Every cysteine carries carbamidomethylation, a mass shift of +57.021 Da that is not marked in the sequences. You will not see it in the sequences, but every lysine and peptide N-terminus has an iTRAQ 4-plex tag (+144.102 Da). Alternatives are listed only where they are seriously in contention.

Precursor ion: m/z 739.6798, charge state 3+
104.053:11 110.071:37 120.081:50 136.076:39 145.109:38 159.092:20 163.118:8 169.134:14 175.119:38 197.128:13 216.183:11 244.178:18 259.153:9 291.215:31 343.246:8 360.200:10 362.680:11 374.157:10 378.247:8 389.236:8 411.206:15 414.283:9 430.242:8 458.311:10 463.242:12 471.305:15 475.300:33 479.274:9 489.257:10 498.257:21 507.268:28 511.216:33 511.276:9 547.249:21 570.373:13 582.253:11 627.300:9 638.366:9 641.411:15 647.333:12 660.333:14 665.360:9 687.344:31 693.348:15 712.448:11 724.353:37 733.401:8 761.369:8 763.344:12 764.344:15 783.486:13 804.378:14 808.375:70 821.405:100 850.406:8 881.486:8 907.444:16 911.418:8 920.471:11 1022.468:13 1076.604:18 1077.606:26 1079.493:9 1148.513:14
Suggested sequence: NTFWDVDGSMVPPEWHR
Estimated confidence: near certain, 99%
Modifications: only the fixed ones | Chemical formula: C98[13C]3H141N26[15N]O28S | Calculated monoisotopic mass: 2216.0231 Da | Error: -2.5 ppm | Backbone bonds with an ion: 14 of 16 | Source protein: NADH dehydrogenase [ubiquinone] 1 alpha subcomplex subunit 12 (Ndufa12, Q7TMF3) | Protein positions: 72-88 | Stretches of unproven order: S9-M10, W15-H16
Peak identities: 175.119 y1, 498.257 y3, 627.300 y4, 724.353 y5, 362.680 y5(2+), 821.405 y6, 411.206 y6(2+), 920.471 y7, 259.153 b1, 360.200 b2, 507.268 b3, 693.348 b4, 808.375 b5, 907.444 b6, 1022.468 b7, 1079.493 b8, 804.378 y6-17, 489.257 b3-18, 1148.513 b9-18, 479.274 a3, 169.134 internal VP-28, 197.128 internal VP, 104.053 immonium M, 110.071 immonium H, 120.081 immonium F, 159.092 immonium W, 145.109 whole tag

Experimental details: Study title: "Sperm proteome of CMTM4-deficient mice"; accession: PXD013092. Sample from Mus musculus. The digesting enzyme was trypsin. Measurements were performed with Q Exactive as the instrument.